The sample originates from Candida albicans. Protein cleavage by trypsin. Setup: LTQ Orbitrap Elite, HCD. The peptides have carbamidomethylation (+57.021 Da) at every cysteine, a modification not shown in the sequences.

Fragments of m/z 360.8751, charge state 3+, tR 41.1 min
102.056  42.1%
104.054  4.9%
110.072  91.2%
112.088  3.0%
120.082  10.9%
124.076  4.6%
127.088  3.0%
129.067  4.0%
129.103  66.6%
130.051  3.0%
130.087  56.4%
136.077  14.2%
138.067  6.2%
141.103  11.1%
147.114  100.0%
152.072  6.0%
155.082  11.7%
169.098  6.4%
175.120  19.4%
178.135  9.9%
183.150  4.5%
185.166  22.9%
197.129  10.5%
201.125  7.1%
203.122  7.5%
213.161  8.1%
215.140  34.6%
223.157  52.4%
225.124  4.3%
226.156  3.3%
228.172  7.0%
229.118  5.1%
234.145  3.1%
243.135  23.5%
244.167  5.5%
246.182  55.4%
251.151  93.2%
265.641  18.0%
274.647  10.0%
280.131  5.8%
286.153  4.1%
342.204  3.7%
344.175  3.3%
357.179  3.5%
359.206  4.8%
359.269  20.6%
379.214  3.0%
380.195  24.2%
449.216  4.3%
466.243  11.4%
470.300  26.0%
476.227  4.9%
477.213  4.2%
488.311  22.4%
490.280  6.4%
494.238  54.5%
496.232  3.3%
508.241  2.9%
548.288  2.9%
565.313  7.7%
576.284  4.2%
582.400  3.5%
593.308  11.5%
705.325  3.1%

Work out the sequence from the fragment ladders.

Neutral precursor mass: 1079.603 Da, from m/z 360.8751 at charge 3+.

Stepping through the y ions from the C-terminus, beginning from water plus a proton (19.018):
y1 147.114: +128.096 = K
y2 246.182: +99.068 = V
y3 359.269: +113.087 = L/I
y4 488.311: +129.042 = E
Last y -> MH+ (whole peptide): 592.30 = an unresolved gap

Take a proton (1.007) as the start and read the b series from the N-terminus:
b2 251.151: +250.144 = a gap that may be H + L/I (this step gives no order)
b3 380.195: +129.044 = E
b4 494.238: +114.043 = N
b5 593.308: +99.070 = V

So far the sequence reads [250.144]ENVELVK, with masses in place of the unread parts. Each L may be isoleucine.

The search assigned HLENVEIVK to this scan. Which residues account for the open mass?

HL weighs 250.143, for the gap of 250.144.
Calculated mass 1079.598 Da; observed 1079.603 Da.

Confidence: 99%
Fragment assignments: y1 at 147.114, y2 at 246.182, y3 at 359.269, y4 at 488.311, b2 at 251.151, b3 at 380.195, b4 at 494.238, b5 at 593.308, y1-H2O at 129.103, y1-NH3 at 130.087, y2-H2O at 228.172, y4-H2O at 470.300, b4-H2O at 476.227, b4-NH3 at 477.213, b5-NH3 at 576.284, b6-NH3 at 705.325, a2 at 223.157, a4 at 466.243, a5 at 565.313, internal IV-CO at 185.166, internal VE-CO at 201.125, internal IV at 213.161, internal LE-CO at 215.140, internal LE-H2O at 225.124, internal VE at 229.118, internal LE at 243.135, internal VEI at 342.204, internal LEN at 357.179, imm E at 102.056, imm H at 110.072